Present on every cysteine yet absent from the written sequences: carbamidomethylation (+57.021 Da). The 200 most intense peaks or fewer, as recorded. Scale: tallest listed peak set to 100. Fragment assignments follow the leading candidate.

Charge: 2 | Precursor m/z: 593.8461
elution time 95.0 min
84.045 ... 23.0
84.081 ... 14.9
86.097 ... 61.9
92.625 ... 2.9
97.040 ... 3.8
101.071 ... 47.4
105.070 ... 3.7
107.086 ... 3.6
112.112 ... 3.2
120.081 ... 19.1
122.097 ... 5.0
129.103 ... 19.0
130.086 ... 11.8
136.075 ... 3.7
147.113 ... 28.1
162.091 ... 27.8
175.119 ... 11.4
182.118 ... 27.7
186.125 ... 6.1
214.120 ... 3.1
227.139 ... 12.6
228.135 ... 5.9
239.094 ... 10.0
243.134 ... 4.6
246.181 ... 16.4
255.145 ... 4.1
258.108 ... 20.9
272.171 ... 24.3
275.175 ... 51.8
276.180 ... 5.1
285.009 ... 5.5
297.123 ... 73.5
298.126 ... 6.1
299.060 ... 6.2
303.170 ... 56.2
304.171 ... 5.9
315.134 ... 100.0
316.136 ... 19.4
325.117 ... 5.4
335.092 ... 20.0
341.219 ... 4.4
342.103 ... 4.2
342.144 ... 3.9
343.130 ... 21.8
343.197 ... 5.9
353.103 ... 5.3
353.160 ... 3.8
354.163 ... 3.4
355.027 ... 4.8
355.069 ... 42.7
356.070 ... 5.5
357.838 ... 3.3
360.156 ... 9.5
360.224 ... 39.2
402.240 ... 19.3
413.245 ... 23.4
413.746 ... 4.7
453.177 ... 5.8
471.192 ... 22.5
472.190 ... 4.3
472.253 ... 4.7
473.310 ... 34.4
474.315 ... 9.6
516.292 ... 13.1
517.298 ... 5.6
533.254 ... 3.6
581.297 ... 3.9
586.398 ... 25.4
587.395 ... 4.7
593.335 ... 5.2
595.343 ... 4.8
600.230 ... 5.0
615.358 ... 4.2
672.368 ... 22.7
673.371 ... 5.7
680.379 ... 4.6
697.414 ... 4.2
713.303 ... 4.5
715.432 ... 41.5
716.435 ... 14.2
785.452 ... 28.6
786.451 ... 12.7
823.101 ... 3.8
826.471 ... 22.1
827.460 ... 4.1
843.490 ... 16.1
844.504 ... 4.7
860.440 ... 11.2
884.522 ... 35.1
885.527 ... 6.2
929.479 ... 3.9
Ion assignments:
- 175.119: y1 +R
- 272.171: y2 +P
- 472.253: y4 +AE
- 672.368: y6 +SL
- 785.452: y7 +I
- 884.522: y8 +V
- 303.170: b2 +[Delta:H(2)C(2)]-IY
- 402.240: b3 +V
- 715.432: b6 +ISL
- 255.145: y2-NH3
- 112.112: a1
- 275.175: a2
- 84.045: imm. E-H2O
- 86.097: imm. L/I
- 136.075: imm. Y
- 276.180: a2+i
- 304.171: b2+i
- 673.371: y6+i
- 716.435: b6+i
- 786.451: y7+i
- 885.527: y8+i
Peptide matches:
1. [Delta:H(2)C(2)]-IYVISLAEPR	0.80
Observed mass: 1185.678 Da

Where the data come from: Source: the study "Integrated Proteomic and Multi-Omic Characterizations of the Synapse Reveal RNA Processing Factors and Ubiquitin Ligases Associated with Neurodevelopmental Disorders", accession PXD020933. Species in the dataset: Homo sapiens and Mus musculus. Recorded for this sample: strain: hiPSC-derived induced neurons; material: induced neurons; time: 3 weeks; extract: postsynaptic density fraction. Enzyme used for proteolysis: trypsin. Spectra were recorded on Q Exactive using HCD fragmentation.